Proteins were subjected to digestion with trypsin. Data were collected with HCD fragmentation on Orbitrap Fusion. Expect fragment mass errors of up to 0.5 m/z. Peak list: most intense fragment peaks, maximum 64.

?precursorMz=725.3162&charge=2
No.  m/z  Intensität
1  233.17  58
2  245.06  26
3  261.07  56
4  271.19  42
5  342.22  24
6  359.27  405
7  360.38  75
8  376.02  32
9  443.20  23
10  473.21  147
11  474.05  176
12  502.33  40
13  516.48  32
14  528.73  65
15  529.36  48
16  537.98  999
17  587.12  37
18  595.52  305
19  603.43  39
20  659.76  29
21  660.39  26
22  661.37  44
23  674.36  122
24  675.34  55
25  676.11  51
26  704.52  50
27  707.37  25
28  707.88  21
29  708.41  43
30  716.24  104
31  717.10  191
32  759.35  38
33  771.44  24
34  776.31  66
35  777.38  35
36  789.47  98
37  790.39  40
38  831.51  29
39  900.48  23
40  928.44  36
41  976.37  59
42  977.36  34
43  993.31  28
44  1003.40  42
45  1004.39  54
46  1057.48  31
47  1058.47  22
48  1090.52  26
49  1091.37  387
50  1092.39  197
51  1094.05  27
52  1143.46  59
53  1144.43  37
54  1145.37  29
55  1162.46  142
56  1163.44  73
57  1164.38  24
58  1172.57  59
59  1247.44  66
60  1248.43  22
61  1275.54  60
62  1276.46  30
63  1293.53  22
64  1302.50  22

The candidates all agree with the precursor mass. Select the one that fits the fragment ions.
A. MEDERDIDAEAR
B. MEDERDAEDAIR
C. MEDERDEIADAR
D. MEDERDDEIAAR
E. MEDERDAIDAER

B, MEDERDAEDAIR. How many b and y ions does each candidate match? 13 for A, 17 for B, 11 for C, 11 for D and 12 for E.

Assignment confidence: 0.99
Marked peaks:
233.17 → a2
261.07 → b2
271.19 → y2-NH3
342.22 → y3-NH3
359.27 → y3
360.38 → y3 M+1
473.21 → y8²⁺
537.98 → y9²⁺
595.52 → y10²⁺
603.43 → y5
659.76 → y11²⁺
661.37 → b5
674.36 → y6
675.34 → y6 M+1
716.24 → p-H2O²⁺
717.10 → p-NH3²⁺
759.35 → b6-NH3
771.44 → y7-H2O
776.31 → b6
777.38 → b6 M+1
789.47 → y7
790.39 → y7 M+1
928.44 → y8-NH3
976.37 → b8
977.36 → b8 M+1
1057.48 → y9-NH3
1058.47 → y9-NH3 M+1
1091.37 → b9
1092.39 → b9 M+1
1162.46 → b10
1163.44 → b10 M+1
1172.57 → y10-NH3
1275.54 → b11
1276.46 → b11 M+1